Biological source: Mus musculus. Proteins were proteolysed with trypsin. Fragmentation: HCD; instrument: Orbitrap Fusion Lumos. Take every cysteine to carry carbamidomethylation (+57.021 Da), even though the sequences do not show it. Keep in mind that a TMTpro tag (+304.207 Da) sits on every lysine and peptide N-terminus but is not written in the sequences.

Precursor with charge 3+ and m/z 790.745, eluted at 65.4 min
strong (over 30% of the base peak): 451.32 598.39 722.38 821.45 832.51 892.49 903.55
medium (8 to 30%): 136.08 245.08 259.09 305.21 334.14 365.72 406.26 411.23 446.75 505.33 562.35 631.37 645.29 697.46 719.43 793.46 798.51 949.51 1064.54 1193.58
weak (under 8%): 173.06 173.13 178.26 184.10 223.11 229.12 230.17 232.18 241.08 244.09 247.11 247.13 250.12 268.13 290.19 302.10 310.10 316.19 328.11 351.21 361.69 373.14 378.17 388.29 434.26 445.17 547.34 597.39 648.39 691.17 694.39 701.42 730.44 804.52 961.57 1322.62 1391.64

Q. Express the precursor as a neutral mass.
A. Taking the proton mass 1.00728 off the m/z and then multiplying by 3 gives 2369.213 Da.

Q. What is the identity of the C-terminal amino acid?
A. Lysine [K].

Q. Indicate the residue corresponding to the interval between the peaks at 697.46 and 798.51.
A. Here the gap is 101.05, a match for threonine (T) with its residue mass of 101.05.

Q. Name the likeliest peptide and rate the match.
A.
#1 TVGCVAGDEESYTVFK 99%

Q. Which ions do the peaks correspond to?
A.
136.08 Imm-Y
173.06 internal-GD
241.08 internal-EE-H2O
244.09 internal-AGD
245.08 internal-DE
259.09 internal-EE
302.10 internal-GDE
305.21 intact tag
373.14 internal-AGDE
406.26 b1
451.32 y1
505.33 b2
562.35 b3
598.39 y2
694.39 a4
697.46 y3
722.38 b4
793.46 a5
798.51 y4
821.45 b5
892.49 b6
949.51 b7
961.57 y5
1064.54 b8
1193.58 b9
1322.62 b10
1391.64 b11-H2O

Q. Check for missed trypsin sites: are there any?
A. The peptide contains none.